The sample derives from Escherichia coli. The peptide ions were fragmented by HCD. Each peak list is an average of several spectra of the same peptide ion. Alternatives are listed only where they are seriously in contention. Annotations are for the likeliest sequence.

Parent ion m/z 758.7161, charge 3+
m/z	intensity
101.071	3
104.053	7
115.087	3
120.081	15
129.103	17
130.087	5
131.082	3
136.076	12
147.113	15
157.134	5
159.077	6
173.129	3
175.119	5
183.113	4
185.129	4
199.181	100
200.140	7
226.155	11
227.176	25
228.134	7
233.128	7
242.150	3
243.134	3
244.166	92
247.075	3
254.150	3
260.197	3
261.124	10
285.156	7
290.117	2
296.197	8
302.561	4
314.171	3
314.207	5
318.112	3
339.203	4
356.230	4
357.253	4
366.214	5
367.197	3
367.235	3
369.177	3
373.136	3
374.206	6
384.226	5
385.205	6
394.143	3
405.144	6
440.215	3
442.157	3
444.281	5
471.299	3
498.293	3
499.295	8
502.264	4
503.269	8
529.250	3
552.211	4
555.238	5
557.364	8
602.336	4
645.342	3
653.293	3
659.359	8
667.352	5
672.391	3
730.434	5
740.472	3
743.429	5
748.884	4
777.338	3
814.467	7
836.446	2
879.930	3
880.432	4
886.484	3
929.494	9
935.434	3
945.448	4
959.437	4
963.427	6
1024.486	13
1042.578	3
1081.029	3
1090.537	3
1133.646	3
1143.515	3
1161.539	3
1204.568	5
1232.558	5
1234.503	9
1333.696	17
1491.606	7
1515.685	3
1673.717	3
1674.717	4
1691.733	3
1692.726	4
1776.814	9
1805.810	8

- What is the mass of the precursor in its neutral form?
  Result 2273.126 Da; calc: (m/z − 1.00728) × 3.

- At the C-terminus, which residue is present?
  Lysine (K)

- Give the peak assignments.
  147.11 -> y1, 244.17 -> y2, 357.25 -> y3, 444.28 -> y4, 557.36 -> y5, 672.39 -> y6, 743.43 -> y7, 814.47 -> y8, 929.49 -> y9, 1042.58 -> y10, 879.93 -> y16++, 945.45 -> y17++, 1024.49 -> y19++, 1081.03 -> y20++, 227.18 -> b2, 314.21 -> b3, 653.29 -> b6, 963.43 -> b8, 1232.56 -> b11, 129.10 -> y1-H2O, 130.09 -> y1-NH3, 226.16 -> y2-H2O, 296.20 -> b3-H2O, 367.24 -> b4-H2O, 1143.52 -> b10-H2O, 199.18 -> a2, 935.43 -> a8, 1204.57 -> a11, 131.08 -> int(SA-CO), 157.13 -> int(AL-CO), 159.08 -> int(SA), 185.13 -> int(AL), 233.13 -> int(YP-CO), 261.12 -> int(YP), 290.12 -> int(SAM), 373.14 -> int(DAAD), 104.05 -> imm. M, 120.08 -> imm. F, 136.08 -> imm. Y, 880.43 -> y16++ 13C

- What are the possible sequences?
  LISAMDFYPTALDAADISIPK and a sodium ion in place of a proton (+21.982 Da), position not fixed by the fragments
Estimated confidence: high, 99%

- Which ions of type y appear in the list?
  y1, y2, y3, y4, y5, y6, y7, y8, y9, y10, y16, y17, y19 and y20.